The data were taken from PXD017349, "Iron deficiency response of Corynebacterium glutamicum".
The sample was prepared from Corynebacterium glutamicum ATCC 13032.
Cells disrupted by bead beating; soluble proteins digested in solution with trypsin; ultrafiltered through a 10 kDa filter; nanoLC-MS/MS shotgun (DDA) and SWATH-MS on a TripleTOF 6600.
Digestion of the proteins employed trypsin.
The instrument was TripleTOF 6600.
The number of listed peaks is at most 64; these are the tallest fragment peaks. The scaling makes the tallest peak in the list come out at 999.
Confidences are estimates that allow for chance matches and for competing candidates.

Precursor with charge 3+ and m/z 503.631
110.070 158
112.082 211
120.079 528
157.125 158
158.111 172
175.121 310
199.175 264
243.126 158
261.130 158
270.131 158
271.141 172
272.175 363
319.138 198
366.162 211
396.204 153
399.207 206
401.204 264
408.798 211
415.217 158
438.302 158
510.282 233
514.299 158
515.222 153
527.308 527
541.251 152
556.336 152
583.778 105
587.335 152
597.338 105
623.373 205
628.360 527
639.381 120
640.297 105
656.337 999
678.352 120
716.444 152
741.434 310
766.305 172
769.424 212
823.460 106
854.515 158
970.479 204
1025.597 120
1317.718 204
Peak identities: {"175.121": "y1", "272.175": "y2", "514.299": "y4", "656.337": "b6", "769.424": "b7", "1317.718": "b12-NH3"}
First choice: RLAADELIILEPR
Confidence: 0.90
Other possibilities: none found
PTMs: none; Elemental formula: C67H117N19O20; Theoretical neutral mass: 1507.8722 Da; Cleavages seen: 5 of 12; Source protein: Transcriptional regulators (Cgl0662, Q8NSK8); Position in protein: 59-71; Measured neutral mass: 1507.871 Da